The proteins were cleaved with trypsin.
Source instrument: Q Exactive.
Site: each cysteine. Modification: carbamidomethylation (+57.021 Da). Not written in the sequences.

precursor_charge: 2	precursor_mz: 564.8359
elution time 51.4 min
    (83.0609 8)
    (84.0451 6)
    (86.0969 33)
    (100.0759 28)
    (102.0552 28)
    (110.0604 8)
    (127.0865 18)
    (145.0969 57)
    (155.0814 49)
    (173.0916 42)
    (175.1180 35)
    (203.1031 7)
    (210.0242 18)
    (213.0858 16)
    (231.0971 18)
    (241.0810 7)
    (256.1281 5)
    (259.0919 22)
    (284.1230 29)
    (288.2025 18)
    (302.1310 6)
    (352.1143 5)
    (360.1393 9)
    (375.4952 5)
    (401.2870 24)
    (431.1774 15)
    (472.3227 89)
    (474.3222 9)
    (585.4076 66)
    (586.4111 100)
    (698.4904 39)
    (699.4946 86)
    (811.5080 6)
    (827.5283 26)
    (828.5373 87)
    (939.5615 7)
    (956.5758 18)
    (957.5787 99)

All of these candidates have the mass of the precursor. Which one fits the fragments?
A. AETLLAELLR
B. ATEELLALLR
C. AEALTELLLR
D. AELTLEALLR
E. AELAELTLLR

B, sequence ATEELLALLR.

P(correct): 99%
Peak labels: 84.0451 [immonium E-H2O], 86.0969 [immonium L/I], 102.0552 [immonium E], 145.0969 [a2+], 155.0814 [b2-H2O+], 173.0916 [b2+], 175.1180 [y1+], 203.1031 [int. TE-CO], 213.0858 [int. TE-H2O], 231.0971 [int. TE], 241.0810 [int. EE-H2O], 259.0919 [int. EE], 284.1230 [b3-H2O+], 288.2025 [y2+], 302.1310 [b3+], 360.1393 [int. TEE], 401.2870 [y3+], 431.1774 [b4+], 472.3227 [y4+], 585.4076 [y5+], 698.4904 [y6+], 827.5283 [y7+], 956.5758 [y8+]